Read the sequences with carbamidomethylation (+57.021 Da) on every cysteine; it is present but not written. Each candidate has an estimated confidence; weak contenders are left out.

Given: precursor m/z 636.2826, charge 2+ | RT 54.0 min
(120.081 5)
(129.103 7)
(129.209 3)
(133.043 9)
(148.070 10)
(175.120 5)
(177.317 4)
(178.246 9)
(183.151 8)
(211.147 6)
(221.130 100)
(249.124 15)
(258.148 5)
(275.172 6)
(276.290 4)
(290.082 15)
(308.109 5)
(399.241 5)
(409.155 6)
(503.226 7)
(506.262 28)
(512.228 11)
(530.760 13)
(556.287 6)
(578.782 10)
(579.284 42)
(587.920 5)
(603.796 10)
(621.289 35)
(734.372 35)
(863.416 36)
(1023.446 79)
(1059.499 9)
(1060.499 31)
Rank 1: TFCEIDSGSQK - almost certain, 99%
PTMs: only the fixed ones
Elemental formula: C52H82N14O21S
Calculated monoisotopic mass: 1270.5500 Da
Error: +0.5 ppm
Backbone bonds with an ion: 6 of 10
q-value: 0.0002
Source protein: GCS light chain (gclm-1, A9CZN9)
Species: Caenorhabditis elegans
Observed mass: 1270.551 Da
Residues the ladder does not order: T1-F2, S7-S9, Q10-K11
Marked peaks: {"275.172": "y2", "506.262": "y5", "621.289": "y6", "734.372": "y7", "863.416": "y8", "1023.446": "y9", "512.228": "y9^2", "249.124": "b2", "409.155": "b3", "129.103": "y1-H2O", "258.148": "y2-NH3", "503.226": "y9-H2O^2", "221.130": "a2", "290.082": "int. CE", "308.109": "int. FC", "120.081": "imm(F)", "133.043": "imm(C(cam))"}

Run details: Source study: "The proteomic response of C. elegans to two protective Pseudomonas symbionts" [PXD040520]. organism=Caenorhabditis elegans. Sample details: material: whole body; genotype: wild type; treatment: Pseudomonas lurida MYb11; time: 12 h post L4 (young adult); medium: peptone-free medium plates. Proteins were cut into peptides with trypsin. Instrument: Orbitrap Fusion Lumos (fragmentation by HCD).